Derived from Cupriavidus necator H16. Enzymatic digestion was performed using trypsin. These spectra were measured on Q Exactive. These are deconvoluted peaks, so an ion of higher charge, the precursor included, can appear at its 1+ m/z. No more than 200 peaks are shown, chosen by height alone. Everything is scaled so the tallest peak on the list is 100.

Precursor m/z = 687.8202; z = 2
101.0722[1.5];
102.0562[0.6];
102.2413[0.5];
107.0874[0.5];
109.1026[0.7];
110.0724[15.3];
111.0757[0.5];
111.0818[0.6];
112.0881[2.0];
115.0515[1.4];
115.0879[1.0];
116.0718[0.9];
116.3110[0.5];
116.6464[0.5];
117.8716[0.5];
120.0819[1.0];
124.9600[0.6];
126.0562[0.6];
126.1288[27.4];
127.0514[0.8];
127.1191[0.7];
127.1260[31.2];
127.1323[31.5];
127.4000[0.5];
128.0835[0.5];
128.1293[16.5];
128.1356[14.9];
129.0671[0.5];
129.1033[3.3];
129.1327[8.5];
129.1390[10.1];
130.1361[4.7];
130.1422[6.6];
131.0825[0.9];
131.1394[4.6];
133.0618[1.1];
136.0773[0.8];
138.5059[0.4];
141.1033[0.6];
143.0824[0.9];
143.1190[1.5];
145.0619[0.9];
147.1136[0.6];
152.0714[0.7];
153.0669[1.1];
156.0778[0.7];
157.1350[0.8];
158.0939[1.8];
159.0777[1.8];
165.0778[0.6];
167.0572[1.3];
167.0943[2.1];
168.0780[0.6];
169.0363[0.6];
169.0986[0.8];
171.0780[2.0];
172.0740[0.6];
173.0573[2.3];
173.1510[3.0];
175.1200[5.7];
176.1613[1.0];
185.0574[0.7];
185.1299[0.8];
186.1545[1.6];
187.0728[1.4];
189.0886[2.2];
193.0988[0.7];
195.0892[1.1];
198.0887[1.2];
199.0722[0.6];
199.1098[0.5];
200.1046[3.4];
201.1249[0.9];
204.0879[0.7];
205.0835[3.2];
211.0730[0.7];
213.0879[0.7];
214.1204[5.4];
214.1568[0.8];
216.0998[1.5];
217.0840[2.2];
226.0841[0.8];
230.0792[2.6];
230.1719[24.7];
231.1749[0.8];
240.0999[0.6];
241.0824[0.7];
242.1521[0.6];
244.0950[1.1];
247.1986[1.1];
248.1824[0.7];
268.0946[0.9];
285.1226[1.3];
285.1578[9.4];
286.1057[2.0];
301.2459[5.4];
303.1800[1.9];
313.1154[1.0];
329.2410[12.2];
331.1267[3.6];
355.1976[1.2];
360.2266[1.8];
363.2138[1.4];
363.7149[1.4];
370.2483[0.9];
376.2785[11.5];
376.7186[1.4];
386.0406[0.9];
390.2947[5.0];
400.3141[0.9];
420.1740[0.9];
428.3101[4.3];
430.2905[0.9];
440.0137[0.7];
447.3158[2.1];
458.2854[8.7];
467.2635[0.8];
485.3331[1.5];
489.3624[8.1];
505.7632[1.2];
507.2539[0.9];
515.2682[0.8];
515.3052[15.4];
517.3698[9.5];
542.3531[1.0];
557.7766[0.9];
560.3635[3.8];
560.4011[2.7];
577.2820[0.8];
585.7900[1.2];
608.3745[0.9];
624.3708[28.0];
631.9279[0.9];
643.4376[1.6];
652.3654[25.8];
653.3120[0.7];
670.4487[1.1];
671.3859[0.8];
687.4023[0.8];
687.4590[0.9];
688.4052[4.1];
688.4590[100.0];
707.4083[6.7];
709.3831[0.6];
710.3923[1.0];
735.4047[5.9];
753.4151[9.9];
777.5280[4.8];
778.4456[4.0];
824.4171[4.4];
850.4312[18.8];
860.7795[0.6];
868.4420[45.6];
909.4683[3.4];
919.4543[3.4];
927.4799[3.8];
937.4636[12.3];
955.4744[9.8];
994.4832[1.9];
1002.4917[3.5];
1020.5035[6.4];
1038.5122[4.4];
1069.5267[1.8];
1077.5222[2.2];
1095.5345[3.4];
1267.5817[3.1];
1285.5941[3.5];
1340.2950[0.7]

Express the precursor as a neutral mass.
Computed: 1373.626 Da. Method: (m/z − 1.00728) × 2.

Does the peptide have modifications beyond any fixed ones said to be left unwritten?
Yes. Present: a TMT 6/10/11-plex tag on the N-terminus.

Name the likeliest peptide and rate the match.
[TMT6plex]-VEGHTDSTGGDA
Match confidence: high
Competing matches: none found

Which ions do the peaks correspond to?
102.0562: imm(E) | 110.0724: imm(H) | 111.0757: imm(H) 13C | 115.0515: internal-GG | 126.1288: reporter | 127.1191: reporter | 127.1260: reporter | 127.1323: reporter | 128.1293: reporter | 128.1356: reporter | 129.1327: reporter | 129.1390: reporter | 130.1361: reporter | 130.1422: reporter | 131.0825: internal-TG-28 | 131.1394: reporter | 145.0619: internal-GD-28 | 159.0777: internal-TG | 167.0943: internal-GH-28 | 171.0780: internal-ST-18 | 173.0573: internal-GD | 187.0728: y2-18 | 189.0886: internal-ST | 195.0892: internal-GH | 198.0887: internal-TGG-18 | 199.0722: internal-TD-18 | 205.0835: y2 | 216.0998: internal-TGG | 217.0840: internal-TD | 230.0792: internal-GGD | 230.1719: cleaved tag | 231.1749: cleaved tag 13C | 244.0950: y3-18 | 301.2459: a1 | 329.2410: b1 | 331.1267: internal-TGGD | 420.1740: y5 | 430.2905: a2 | 458.2854: b2 | 515.3052: b3 | 585.7900: b10^2 | 624.3708: a4 | 652.3654: b4 | 735.4047: b5-18 | 753.4151: b5 | 850.4312: b6-18 | 868.4420: b6 | 927.4799: a7 | 937.4636: b7-18 | 955.4744: b7 | 1038.5122: b8-18 | 1095.5345: b9-18 | 1267.5817: b11-18 | 1285.5941: b11